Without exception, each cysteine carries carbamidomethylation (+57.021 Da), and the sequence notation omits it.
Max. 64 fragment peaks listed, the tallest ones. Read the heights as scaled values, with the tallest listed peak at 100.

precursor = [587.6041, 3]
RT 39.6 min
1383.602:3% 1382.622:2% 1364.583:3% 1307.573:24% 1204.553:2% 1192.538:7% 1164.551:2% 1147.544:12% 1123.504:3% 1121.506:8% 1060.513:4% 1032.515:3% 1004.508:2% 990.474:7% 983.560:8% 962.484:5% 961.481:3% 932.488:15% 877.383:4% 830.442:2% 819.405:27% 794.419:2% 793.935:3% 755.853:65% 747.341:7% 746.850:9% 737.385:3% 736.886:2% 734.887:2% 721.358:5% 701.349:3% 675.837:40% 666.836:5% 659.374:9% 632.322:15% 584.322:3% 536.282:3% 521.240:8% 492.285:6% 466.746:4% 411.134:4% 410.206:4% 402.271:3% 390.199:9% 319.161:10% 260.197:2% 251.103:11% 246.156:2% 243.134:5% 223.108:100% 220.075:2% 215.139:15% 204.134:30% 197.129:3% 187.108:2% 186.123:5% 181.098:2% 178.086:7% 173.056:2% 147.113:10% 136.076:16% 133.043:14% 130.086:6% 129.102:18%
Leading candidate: SYCSGTERVSLMADGK (99%)
Mods: only the fixed ones
Chemical formula: C71H117N21O27S2
Calculated monoisotopic mass: 1759.7869 Da
Error: +2.0 ppm
Share of listed intensity explained: 63%
Protein: E3 ubiquitin-protein ligase ZFP91 (ZFP91, Q96JP5)
Species: Homo sapiens
Measured neutral mass: 1759.790 Da
Fragment matches: a2 = 223.108, y14++ = 755.853, y13++ = 675.837, y2 = 204.134, y1-H2O = 129.102, imm. Y = 136.076, y12++ = 632.322, imm. C(cam) = 133.043, b2 = 251.103, y1 = 147.113, y3 = 319.161, y14-H2O++ = 746.850, y4 = 390.199, y5 = 521.240, y14-NH3++ = 747.341, y1-NH3 = 130.086, y7 = 721.358, y13-H2O++ = 666.836, y2-H2O = 186.123, b3 = 411.134, DG internal = 173.056, y2-NH3 = 187.108

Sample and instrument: Sample from Homo sapiens. The study identifies SUMO-2 target proteins whose SUMOylation changes under replication stress in human cells. U2OS cells expressing His10-SUMO-2 were treated with hydroxyurea for 0, 2 or 24 hours, with parental U2OS cells as purification control, in five biological replicates; a site-specific approach mapped SUMO-2 acceptor lysines. Sample conditions: strain: U2OS; treatment: hydroxyurea; time: 24 h; extract: His10-SUMO-2 conjugate purification (denaturing). Proteins were cut into peptides with trypsin. For these spectra the fragmentation method was HCD.